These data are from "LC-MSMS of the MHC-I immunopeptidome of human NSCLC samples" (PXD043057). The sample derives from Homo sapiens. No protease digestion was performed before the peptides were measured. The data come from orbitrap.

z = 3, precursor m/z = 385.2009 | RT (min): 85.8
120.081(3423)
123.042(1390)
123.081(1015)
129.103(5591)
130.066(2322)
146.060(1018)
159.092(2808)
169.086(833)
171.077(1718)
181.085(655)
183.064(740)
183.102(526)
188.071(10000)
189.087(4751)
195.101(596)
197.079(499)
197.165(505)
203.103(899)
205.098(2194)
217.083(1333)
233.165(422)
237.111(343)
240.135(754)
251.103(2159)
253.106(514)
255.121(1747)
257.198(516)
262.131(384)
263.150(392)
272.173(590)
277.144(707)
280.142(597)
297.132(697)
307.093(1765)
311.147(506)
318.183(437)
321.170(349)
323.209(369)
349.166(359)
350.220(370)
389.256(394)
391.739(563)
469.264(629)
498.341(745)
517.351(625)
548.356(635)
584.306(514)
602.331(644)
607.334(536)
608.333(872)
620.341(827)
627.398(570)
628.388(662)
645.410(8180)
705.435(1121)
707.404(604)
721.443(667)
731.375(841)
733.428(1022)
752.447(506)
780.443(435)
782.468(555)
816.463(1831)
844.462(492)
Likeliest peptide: SESEKKFLW
Estimated confidence: 99%
Monoisotopic mass: 1152.5815 Da | Share of listed intensity explained: 20% | Bond coverage: 4 of 8 | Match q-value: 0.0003 | From protein: Macrophage mannose receptor 1 (MRC1, P22897) | Location: 840-848 | Neutral mass: 1152.581 Da | Order not fixed by the main ion series: S1-E2, S3-E4, K5-F7
Peak assignments: 120.081 [imm F]; 159.092 [imm W]; 189.087 [a2]; 205.098 [y1]; 217.083 [b2]; 318.183 [y2]; 469.264 [y7++]; 721.443 [y5]